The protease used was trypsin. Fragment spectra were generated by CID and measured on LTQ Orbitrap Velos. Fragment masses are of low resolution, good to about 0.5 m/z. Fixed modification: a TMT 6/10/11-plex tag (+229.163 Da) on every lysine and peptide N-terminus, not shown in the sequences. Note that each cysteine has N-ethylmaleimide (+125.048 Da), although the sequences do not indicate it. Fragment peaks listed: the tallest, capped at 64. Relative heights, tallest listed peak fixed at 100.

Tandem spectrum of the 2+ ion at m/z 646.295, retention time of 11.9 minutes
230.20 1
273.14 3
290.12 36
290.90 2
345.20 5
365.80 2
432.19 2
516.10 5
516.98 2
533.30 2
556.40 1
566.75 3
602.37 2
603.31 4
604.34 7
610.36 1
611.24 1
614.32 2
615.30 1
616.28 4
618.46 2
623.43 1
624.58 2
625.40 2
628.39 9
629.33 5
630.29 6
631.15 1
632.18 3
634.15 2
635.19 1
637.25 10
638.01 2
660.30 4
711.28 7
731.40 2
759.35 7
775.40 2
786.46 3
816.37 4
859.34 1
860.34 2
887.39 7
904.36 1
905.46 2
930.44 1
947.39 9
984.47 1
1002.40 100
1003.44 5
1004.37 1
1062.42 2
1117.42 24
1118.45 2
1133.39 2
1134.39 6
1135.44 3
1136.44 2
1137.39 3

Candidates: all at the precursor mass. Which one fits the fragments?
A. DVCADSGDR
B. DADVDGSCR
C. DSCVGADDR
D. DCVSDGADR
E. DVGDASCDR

C - DSCVGADDR.

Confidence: confident, 99%
Marked peaks:
290.12 y2
947.39 y8
345.20 b1
660.30 b3
759.35 b4
816.37 b5
887.39 b6
1002.40 b7
1117.42 b8
273.14 y2-NH3
516.10 y5-NH3
731.40 a4
637.25 precursor-H2O++
516.98 y5-NH3 iso1
1003.44 b7 iso1
1118.45 b8 iso1